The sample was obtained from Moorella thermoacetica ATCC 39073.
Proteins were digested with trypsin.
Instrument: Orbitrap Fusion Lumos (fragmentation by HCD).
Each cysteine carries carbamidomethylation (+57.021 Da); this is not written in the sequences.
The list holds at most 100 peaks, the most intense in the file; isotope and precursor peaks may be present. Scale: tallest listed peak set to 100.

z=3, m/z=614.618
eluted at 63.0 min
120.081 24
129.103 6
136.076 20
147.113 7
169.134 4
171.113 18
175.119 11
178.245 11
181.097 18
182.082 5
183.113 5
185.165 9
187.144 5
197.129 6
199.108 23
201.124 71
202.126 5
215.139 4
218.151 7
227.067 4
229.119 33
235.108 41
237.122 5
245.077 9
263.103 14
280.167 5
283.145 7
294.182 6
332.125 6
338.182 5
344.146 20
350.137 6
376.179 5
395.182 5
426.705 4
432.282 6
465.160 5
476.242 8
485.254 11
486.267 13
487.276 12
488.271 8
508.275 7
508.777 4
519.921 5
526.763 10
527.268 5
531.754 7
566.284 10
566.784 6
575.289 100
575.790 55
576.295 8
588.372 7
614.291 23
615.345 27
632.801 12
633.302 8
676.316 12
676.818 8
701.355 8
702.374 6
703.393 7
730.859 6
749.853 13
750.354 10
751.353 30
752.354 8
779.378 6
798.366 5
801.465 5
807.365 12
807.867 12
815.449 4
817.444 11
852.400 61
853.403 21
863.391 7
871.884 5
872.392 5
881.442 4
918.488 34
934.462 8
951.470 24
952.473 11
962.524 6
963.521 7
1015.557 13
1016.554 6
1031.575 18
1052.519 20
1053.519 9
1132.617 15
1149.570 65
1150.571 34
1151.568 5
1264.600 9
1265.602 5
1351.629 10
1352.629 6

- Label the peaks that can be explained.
  y1 +R 175.119 | y2 +Y 338.182 | y3 +F 485.254 | y5 +HE 751.353 | y5 2+ 376.179 | y6 +T 852.400 | y6 2+ 426.705 | y7 +V 951.470 | y7 2+ 476.242 | y8 +T 1052.519 | y8 2+ 526.763 | y9 +P 1149.570 | y9 2+ 575.289 | y10 +D 1264.600 | y10 2+ 632.801 | y11 +S 1351.629 | y11 2+ 676.316 | y12 2+ +F 749.853 | y13 2+ +D 807.365 | y14 2+ +E 871.884 | b2 +VE 229.119 | b3 +D 344.146 | y9-H2O 2+ 566.284 | y13-H2O 2+ 798.366 | a2 201.124 | int. PT-CO 171.113 | int. PT-H2O 181.097 | int. PT 199.108 | int. ED-H2O 227.067 | int. FS 235.108 | int. ED 245.077 | int. DF 263.103 | int. DFS-H2O 332.125 | int. DFS 350.137 | int. DFSD 465.160 | Imm-F 120.081 | Imm-Y 136.076 | a2 M+1 202.126 | y8 2+ M+1 527.268 | y9-H2O 2+ M+1 566.784 | y9 2+ M+1 575.790 | y9 2+ M+2 576.295 | y10 2+ M+1 633.302 | y11 2+ M+1 676.818 | y12 2+ M+1 750.354 | y5 M+1 752.354 | y13 2+ M+1 807.867 | y6 M+1 853.403 | y14 2+ M+1 872.392 | y7 M+1 952.473 | y8 M+1 1053.519 | y9 M+1 1150.571 | y9 M+2 1151.568 | y10 M+1 1265.602 | y11 M+1 1352.629

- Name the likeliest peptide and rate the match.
  VEDFSDPTVTHEFYR [99%]

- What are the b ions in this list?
  b2 and b3.

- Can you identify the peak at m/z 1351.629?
  The identity of the m/z 1351.629 peak is y11: the last 11 residues (SDPTVTHEFYR), charge 1+.